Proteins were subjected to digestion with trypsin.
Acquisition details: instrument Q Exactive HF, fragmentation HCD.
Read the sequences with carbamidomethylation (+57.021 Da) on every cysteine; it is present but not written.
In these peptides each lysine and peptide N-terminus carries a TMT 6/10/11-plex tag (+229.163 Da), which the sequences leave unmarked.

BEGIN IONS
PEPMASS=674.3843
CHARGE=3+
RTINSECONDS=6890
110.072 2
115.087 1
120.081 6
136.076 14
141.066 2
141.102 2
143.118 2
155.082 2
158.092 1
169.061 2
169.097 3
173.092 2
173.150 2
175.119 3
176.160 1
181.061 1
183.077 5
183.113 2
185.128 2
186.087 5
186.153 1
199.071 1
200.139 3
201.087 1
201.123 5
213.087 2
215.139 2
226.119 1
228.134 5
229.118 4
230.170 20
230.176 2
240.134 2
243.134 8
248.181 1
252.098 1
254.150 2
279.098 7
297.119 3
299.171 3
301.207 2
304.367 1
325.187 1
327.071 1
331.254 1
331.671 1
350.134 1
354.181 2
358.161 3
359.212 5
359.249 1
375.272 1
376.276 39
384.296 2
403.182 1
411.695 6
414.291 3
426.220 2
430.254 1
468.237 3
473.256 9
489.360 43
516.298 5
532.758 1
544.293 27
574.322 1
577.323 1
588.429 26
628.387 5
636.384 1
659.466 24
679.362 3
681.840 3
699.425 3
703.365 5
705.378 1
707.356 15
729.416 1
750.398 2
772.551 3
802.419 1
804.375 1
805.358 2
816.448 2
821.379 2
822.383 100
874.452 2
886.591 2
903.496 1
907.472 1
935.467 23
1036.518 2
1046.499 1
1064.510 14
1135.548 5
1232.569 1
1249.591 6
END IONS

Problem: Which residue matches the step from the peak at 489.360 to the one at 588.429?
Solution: A gap of 99.069 fits valine (V), residue mass 99.068.

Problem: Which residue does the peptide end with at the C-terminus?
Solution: Lysine (K).

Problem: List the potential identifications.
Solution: ENAYDLEANLAVLK (0.99)

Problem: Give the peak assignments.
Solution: 376.28: y(1), 489.36: y(2), 588.43: y(3), 659.47: y(4), 772.55: y(5), 886.59: y(6), 359.21: b(1), 473.26: b(2), 544.29: b(3), 707.36: b(4), 822.38: b(5), 935.47: b(6), 1064.51: b(7), 1135.55: b(8), 1249.59: b(9), 359.25: y(1)-NH3, 804.38: b(5)-H2O, 805.36: b(5)-NH3, 1046.50: b(7)-H2O, 1232.57: b(9)-NH3, 516.30: a(3), 679.36: a(4), 907.47: a(6), 1036.52: a(7), 158.09: internal-NA-CO, 173.09: internal-EA-CO, 183.08: internal-EA-H2O, 185.13: internal-LA, 186.09: internal-NA, 200.14: internal-NL-CO, 201.09: internal-EA, 201.12: internal-DL-CO, 215.14: internal-LE-CO, 228.13: internal-NL, 229.12: internal-DL, 243.13: internal-LE, 279.10: internal-YD, 299.17: internal-ANL, 350.13: internal-AYD, 358.16: internal-DLE, 136.08: immonium Y, 230.17: intact tag

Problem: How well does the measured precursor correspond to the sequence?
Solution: From the calculated m/z, 674.3822, an error of +3.2 ppm follows.

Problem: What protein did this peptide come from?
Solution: Eukaryotic translation initiation factor 3 subunit K (EIF3K, Q9UBQ5), residues 39 to 52.